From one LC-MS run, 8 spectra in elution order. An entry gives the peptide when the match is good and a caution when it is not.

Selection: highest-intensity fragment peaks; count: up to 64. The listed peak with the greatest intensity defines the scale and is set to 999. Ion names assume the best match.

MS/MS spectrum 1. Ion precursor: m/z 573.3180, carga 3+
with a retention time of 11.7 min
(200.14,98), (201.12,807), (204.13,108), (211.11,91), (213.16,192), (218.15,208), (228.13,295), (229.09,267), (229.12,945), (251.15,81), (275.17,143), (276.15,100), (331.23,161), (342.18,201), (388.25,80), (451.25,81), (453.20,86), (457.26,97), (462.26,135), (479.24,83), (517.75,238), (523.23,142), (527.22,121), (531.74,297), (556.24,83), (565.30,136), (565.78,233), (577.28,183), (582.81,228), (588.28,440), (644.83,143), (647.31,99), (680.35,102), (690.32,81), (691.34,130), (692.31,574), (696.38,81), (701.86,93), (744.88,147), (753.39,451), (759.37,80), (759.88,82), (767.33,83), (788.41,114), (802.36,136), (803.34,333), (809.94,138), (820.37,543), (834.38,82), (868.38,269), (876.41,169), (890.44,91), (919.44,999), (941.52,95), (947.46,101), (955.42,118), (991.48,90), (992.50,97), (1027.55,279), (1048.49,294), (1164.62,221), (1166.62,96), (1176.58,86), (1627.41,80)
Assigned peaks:
| m/z | ion |
|---|---|
| 218.15 | y2 +AK |
| 331.23 | y3 +I |
| 1027.55 | y10 |
| 1164.62 | y11 +H |
| 582.81 | y11(2+) |
| 753.39 | y14(2+) +NNL |
| 809.94 | y15(2+) +I |
| 213.16 | b2 +VI |
| 200.14 | y2-18 |
| 201.12 | y2-17 |
| 744.88 | y14-17(2+) |
| 342.18 | int. INN |
| 479.24 | int. NNLH |
Sequences that fit:
  VINNLHSSTGGH[Carbamidomethyl]LIAK (confidence 35%)

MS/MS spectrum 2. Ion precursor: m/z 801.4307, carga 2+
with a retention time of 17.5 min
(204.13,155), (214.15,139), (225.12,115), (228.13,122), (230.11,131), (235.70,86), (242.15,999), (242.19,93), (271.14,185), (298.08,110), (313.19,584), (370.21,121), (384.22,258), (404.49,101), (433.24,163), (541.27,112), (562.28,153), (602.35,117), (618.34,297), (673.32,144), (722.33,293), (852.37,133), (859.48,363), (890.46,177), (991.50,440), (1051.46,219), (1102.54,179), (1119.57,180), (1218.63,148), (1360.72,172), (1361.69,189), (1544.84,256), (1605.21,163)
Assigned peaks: none made
Sequences that fit: none found

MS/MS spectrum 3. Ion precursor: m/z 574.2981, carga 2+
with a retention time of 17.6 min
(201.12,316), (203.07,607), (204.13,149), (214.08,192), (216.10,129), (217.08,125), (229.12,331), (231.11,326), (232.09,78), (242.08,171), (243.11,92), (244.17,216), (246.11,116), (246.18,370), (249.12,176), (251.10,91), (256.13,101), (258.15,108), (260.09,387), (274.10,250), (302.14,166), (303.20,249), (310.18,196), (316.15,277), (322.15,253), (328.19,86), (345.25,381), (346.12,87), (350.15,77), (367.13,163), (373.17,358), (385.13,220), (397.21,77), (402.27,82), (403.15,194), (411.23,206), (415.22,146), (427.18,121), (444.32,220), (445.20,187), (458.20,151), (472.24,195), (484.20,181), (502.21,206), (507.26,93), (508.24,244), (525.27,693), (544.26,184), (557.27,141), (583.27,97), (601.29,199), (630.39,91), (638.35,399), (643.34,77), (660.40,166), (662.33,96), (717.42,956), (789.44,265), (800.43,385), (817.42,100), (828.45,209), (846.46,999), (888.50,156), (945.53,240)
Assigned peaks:
| m/z | ion |
|---|---|
| 246.18 | y2 +VK |
| 345.25 | y3 +V |
| 444.32 | y4 +V |
| 630.39 | y5 +E[Carbamidomethyl] |
| 717.42 | y6 +S |
| 846.46 | y7 +E |
| 945.53 | y8 +V |
| 203.07 | b2 +SD |
| 302.14 | b3 +V |
| 828.45 | y7-18 |
| 415.22 | y7-17(2+) |
| 316.15 | int. VES |
| 373.17 | int. SE[Carbamidomethyl]V |
| 385.13 | int. ESE[Carbamidomethyl]-18 |
| 403.15 | int. ESE[Carbamidomethyl] |
| 472.24 | int. SE[Carbamidomethyl]VV |
| 502.21 | int. VESE[Carbamidomethyl] |
Sequences that fit:
  SDVESE[Carbamidomethyl]VVVK (confidence 70%)

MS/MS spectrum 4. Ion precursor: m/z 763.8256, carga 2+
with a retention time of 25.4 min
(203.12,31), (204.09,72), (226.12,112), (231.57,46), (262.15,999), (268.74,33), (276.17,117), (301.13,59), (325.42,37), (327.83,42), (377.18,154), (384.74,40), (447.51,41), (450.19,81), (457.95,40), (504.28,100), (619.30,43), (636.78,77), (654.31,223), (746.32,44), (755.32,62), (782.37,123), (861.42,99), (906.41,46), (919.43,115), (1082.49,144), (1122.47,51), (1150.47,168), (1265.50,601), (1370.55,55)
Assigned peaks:
| m/z | ion |
|---|---|
| 262.15 | y2 +SR |
| 377.18 | y3 +D |
| 1122.47 | y9 |
| 1370.55 | y11 +PE[Cation:Na] |
| 906.41 | b8 |
| 1150.47 | b10 +ED |
| 1265.50 | b11 +D |
| 755.32 | precursor-17(2+) |
Sequences that fit:
  VGPEIC[Carbamidomethyl]VEEDDSR, carrying a sodium ion in place of a proton (+21.982 Da) at an undetermined site (confidence 40%)

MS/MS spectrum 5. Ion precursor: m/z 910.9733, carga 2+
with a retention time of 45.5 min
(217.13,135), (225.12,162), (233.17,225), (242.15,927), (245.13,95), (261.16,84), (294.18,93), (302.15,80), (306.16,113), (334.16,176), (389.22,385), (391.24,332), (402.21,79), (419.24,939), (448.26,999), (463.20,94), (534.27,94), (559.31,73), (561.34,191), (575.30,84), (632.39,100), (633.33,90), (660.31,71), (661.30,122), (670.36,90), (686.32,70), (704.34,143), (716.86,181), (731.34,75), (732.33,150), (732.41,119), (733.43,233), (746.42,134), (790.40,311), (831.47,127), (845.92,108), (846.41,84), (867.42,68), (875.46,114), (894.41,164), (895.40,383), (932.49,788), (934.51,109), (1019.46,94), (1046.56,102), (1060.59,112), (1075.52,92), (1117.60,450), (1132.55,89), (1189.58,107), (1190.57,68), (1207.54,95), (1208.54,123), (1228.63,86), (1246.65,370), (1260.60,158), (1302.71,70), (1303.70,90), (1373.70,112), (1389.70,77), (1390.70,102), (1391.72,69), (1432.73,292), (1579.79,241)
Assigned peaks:
| m/z | ion |
|---|---|
| 294.18 | y2 +FK |
| 391.24 | y3 +P |
| 448.26 | y4 +G |
| 561.34 | y5 +I |
| 632.39 | y6 +A |
| 746.42 | y7 +N |
| 875.46 | y8 +E |
| 932.49 | y9 +G |
| 1117.60 | y10 +K[Carbamidomethyl] |
| 559.31 | y10(2+) |
| 1246.65 | y11 +E |
| 1432.73 | y12 +W |
| 716.86 | y12(2+) |
| 1579.79 | y13 +F |
| 790.40 | y13(2+) |
| 242.15 | b2 +LQ |
| 389.22 | b3 +F |
| 575.30 | b4 +W |
| 704.34 | b5 +E |
| 1075.52 | b8 +K[Carbamidomethyl]GE |
| 1189.58 | b9 +N |
| 1260.60 | b10 +A |
| 1373.70 | b11 +I |
| 1228.63 | y11-18 |
| 845.92 | y14-17(2+) |
| 225.12 | b2-17 |
| 217.13 | int. PF-28 |
| 245.13 | int. PF |
| 302.15 | int. GPF |
| 306.16 | int. FW-28 |
| 334.16 | int. FW |
| 463.20 | int. FWE |
Sequences that fit:
  LQFWEK[Carbamidomethyl]GENAIGPFK (confidence 75%)

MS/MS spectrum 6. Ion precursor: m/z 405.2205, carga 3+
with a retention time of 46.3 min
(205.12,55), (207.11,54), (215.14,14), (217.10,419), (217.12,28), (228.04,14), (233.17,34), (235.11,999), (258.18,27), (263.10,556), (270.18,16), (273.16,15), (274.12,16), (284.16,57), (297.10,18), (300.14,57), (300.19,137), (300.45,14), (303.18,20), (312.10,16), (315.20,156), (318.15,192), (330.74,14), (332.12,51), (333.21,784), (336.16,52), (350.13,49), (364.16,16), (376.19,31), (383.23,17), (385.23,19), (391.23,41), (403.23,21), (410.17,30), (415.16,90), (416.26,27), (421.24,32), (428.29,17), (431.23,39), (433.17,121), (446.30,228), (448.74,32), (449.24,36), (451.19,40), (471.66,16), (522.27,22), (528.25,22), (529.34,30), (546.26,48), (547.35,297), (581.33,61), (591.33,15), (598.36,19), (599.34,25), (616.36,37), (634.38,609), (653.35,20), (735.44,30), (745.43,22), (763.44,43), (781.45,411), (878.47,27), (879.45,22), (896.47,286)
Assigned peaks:
| m/z | ion |
|---|---|
| 205.12 | y1 +K[Carboxymethyl] |
| 333.21 | y2 +K |
| 446.30 | y3 +I |
| 547.35 | y4 +T |
| 634.38 | y5 +S |
| 781.45 | y6 +F |
| 391.23 | y6(2+) |
| 896.47 | y7 +D |
| 448.74 | y7(2+) |
| 522.27 | y8(2+) +F |
| 315.20 | y2-18 |
| 428.29 | y3-18 |
| 215.14 | y3-17(2+) |
| 529.34 | y4-18 |
| 616.36 | y5-18 |
| 763.44 | y6-18 |
| 878.47 | y7-18 |
| 879.45 | y7-17 |
| 207.11 | int. FS-28 |
| 217.10 | int. FS-18 |
| 235.11 | int. FS |
| 263.10 | int. FD |
| 318.15 | int. FST-18 |
| 332.12 | int. DFS-18 |
| 336.16 | int. FST |
| 350.13 | int. DFS |
| 376.19 | int. LFD |
| 410.17 | int. FDF |
| 449.24 | int. FSTI |
Sequences that fit:
  GLFDFSTIKK[Carboxymethyl] (confidence 45%)
  GLFDFSTIK[Carboxymethyl]K (confidence 30%)

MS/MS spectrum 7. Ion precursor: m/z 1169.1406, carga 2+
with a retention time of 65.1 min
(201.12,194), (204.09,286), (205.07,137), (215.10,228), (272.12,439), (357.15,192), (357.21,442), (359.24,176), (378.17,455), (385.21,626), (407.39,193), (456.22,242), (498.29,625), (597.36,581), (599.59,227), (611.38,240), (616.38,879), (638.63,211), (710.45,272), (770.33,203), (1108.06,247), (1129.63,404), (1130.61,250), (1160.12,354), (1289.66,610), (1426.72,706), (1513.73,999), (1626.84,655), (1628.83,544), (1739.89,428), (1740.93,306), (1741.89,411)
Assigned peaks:
| m/z | ion |
|---|---|
| 359.24 | y3 +LAR |
| 616.38 | y5 +KE |
| 1129.63 | y10 |
| 1289.66 | y11 +C[Carbamidomethyl] |
| 1426.72 | y12 +H |
| 1513.73 | y13 +S |
| 1626.84 | y14 +L |
| 1739.89 | y15 +L |
| 272.12 | b3 +GVD |
| 385.21 | b4 +I |
| 498.29 | b5 +I |
| 597.36 | b6 +V |
| 710.45 | b7 +L |
| 357.21 | a4 |
| 1160.12 | precursor-17(2+) |
| 201.12 | int. LS |
| 215.10 | int. VD |
Sequences that fit:
  GVDIIVLLSHC[Carbamidomethyl]GLEVDKELAR with an M+1 precursor (confidence 99%)
Formula: C102H174N28O32S
Calculated monoisotopic mass: 2335.2570 Da
Residues whose order the peaks leave open: G1-D3, G12-D16, K17-E18, L19-R21

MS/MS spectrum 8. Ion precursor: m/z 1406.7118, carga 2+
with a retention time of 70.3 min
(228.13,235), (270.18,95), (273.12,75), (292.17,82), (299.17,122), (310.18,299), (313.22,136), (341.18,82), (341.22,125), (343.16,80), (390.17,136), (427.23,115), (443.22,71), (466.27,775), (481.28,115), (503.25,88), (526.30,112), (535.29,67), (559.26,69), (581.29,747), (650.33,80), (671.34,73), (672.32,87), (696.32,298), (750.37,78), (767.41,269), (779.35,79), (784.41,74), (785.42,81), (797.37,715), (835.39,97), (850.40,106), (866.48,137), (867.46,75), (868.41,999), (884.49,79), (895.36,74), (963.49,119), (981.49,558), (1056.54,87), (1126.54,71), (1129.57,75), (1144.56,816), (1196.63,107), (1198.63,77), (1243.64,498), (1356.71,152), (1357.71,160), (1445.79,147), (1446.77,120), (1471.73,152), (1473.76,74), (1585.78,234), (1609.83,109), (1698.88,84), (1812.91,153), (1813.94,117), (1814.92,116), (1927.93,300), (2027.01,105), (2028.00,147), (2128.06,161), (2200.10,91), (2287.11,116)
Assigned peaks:
| m/z | ion |
|---|---|
| 310.18 | y2 +YK |
| 466.27 | y4 +GV |
| 581.29 | y5 +N[Deamidated] |
| 696.32 | y6 +D |
| 797.37 | y7 +T |
| 868.41 | y8 +A |
| 981.49 | y9 +L |
| 1144.56 | y10 +Y |
| 1243.64 | y11 +V |
| 1356.71 | y12 +I |
| 1471.73 | y13 +D |
| 1585.78 | y14 +N |
| 1698.88 | y15 +L |
| 1812.91 | y16 +N |
| 1927.93 | y17 +D |
| 2027.01 | y18 +V |
| 2128.06 | y19 +T |
| 228.13 | b3 +VAG |
| 341.22 | b4 +L |
| 526.30 | b6 +GQ |
| 785.42 | b9 +SAT |
| 884.49 | b10 +V |
| 292.17 | y2-18 |
| 779.35 | y7-18 |
| 850.40 | y8-18 |
| 963.49 | y9-18 |
| 1126.54 | y10-18 |
| 767.41 | b9-18 |
| 866.48 | b10-18 |
| 867.46 | b10-17 |
| 313.22 | a4 |
| 273.12 | int. GQS |
| 299.17 | int. LGQ |
| 343.16 | int. DNL |
| 1357.71 | y12 13C |
| 2028.00 | y18 13C |
Sequences that fit:
  VAGLGQSATVDNLNDIVYLATDN[Deamidated]GVYK with an M+1 precursor (confidence 90%)
Formula: C123H195N31O44
Calculated monoisotopic mass: 2810.3974 Da
Protein: Uncharacterized protein LOC113523250 (LOC113523250, A0ABM3M901)
Taxon: Galleria mellonella
Residues whose order the peaks leave open: V1-G3, G5-Q6, S7-A8, G24-V25, Y26-K27

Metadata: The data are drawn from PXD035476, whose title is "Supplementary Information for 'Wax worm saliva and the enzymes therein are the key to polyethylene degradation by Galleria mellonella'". The sample was obtained from Galleria mellonella. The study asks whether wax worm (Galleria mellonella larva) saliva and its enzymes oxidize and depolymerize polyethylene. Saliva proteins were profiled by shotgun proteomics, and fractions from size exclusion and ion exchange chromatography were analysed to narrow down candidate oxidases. The peptides come from proteins digested with trypsin. Instrument | Q Exactive HF.